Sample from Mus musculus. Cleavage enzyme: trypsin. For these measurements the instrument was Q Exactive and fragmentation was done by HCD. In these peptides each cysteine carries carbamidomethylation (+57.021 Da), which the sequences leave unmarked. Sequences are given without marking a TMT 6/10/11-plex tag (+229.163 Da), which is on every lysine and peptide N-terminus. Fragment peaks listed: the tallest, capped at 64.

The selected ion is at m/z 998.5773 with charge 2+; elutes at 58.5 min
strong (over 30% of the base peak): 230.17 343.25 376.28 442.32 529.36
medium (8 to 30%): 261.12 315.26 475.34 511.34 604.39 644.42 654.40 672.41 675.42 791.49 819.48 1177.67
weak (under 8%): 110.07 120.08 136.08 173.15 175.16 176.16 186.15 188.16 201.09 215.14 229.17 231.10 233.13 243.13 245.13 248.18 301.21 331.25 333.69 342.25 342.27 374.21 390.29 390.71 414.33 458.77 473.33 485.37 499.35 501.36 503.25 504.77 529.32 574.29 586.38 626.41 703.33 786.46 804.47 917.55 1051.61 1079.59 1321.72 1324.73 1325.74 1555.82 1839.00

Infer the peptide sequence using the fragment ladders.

The precursor sits at m/z 998.5773 with charge 2+, so the neutral mass is 1995.140 Da.

The y series is read from the C-terminus and starts from water plus a proton (19.018):
y1 376.28: +357.26 = K(+229.16)
y2 475.34: +99.06 = V
y3 604.39: +129.05 = E
y4 675.42: +71.03 = A
y5 804.47: +129.05 = E
y6 917.55: +113.08 = L/I
y8 1177.67: +260.12 = possibly L/I + M(+15.99), or P + Y
y9 1324.73: +147.06 = F
Beyond the last y ion, up to the whole peptide (MH+): 671.42 = unidentified residues

The b ladder begins at 1.007 (a proton) and is read from the N-terminus:
b1 343.25: +342.24 = L/I with the terminal +229.16
b2 442.32: +99.07 = V
b3 529.36: +87.04 = S
b4 672.41: +143.05 = E(+14.02)
b5 819.48: +147.07 = F
b7 1079.59: +260.11 = possibly L/I + M(+15.99), or P + Y
b9 1321.72: +242.13 = possibly E + L/I

These steps get as far as LVSE(me)F[260.11]LEAEVK, leaving the gaps open. Mass does not tell L from I, so L stands for either.

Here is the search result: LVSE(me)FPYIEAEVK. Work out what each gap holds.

260.11 Da is PY, whose residues add up to 260.116.
Its calculated mass is 1995.133 Da, and the precursor gives 1995.140.

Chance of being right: 90%
Assignments: immonium F at 120.08, immonium Y at 136.08, int(EA) at 201.09, int(IE-CO) at 215.14, tag ion at 230.17, int(SE(me)) at 231.10, int(PY-CO) at 233.13, int(IE) at 243.13, int(FP) at 245.13, int(PY) at 261.12, a1 at 315.26, b1 at 343.25, int(PYI) at 374.21, y1 at 376.28, a2 at 414.33, b2 at 442.32, y2 at 475.34, a3 at 501.36, int(PYIE) at 503.25, b3-H2O at 511.34, b3 at 529.36, int(PYIEA) at 574.29, y3-H2O at 586.38, y3 at 604.39, a4 at 644.42, b4-H2O at 654.40, b4 at 672.41, y4 at 675.42, int(PYIEAE) at 703.33, y5-H2O at 786.46, a5 at 791.49, y5 at 804.47, b5 at 819.48, y6 at 917.55, a7 at 1051.61, b7 at 1079.59, y8 at 1177.67, b9 at 1321.72, y9 at 1324.73, y9 iso1 at 1325.74